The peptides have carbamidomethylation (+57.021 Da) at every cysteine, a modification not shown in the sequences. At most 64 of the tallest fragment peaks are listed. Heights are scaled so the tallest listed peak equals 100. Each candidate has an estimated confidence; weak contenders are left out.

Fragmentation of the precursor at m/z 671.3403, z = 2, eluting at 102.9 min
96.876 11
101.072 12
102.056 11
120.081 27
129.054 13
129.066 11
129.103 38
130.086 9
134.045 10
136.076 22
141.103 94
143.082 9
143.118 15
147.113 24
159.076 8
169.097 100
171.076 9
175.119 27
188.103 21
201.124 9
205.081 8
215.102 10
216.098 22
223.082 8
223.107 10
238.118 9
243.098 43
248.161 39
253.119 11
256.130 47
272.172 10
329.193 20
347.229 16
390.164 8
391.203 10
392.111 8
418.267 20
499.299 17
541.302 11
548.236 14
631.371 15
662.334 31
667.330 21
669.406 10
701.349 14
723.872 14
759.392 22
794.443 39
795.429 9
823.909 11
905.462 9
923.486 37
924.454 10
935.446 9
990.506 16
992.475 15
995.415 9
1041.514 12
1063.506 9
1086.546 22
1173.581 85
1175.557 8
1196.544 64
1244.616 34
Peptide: PASYEYNVAVTK
Chance of being right: 99%
Calculated mass: 1340.6612 Da; Precursor error: +3.6 ppm; Backbone bonds with an ion: 9 of 11; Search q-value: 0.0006; Observed mass: 1340.666 Da; Termini: one end was not made by the enzyme
Peak labels: 102.056 is imm(E), 129.103 is y1-H2O, 130.086 is y1-NH3, 136.076 is imm(Y), 141.103 is a2, 147.113 is y1, 159.076 is internal AS, 169.097 is b2, 201.124 is internal VT, 238.118 is b3-H2O, 248.161 is y2, 256.130 is b3, 347.229 is y3, 418.267 is y4, 548.236 is b5, 662.334 is p-H2O 2+, 794.443 is y7, 923.486 is y8, 1086.546 is y9, 1173.581 is y10, 1244.616 is y11

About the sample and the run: Experimental condition: organism: Synechococcus; treatment: cyanophage infection. Proteolysis: trypsin. MS2 spectra: HCD, acquired on Q Exactive.